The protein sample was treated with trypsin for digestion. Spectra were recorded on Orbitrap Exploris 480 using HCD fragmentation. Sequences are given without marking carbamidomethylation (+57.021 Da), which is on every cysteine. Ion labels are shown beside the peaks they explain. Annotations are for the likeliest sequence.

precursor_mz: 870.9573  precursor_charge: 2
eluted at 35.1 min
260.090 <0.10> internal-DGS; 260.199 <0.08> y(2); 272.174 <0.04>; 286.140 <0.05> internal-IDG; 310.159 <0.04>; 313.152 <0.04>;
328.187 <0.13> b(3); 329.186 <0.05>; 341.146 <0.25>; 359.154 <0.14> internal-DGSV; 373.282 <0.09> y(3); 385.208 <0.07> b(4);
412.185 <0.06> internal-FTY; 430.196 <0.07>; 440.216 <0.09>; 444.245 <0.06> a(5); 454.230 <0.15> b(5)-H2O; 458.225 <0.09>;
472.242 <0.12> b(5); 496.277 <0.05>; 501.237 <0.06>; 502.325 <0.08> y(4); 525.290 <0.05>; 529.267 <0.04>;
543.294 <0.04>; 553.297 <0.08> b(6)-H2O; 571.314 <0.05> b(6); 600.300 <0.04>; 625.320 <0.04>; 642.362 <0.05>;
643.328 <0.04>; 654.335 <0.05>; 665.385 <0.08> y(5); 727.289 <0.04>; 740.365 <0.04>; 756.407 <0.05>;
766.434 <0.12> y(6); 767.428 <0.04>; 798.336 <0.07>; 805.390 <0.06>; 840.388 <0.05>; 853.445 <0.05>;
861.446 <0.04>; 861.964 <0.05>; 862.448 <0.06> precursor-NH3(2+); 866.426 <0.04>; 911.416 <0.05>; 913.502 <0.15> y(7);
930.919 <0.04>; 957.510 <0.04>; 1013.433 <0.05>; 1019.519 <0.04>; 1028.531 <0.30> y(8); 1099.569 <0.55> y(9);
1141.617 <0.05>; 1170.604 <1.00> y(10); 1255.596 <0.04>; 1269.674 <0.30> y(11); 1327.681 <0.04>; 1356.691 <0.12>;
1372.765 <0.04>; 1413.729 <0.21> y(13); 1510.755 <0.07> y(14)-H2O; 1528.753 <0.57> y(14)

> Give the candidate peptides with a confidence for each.
VIDGSVAADFTYEIIK (prob. 0.99)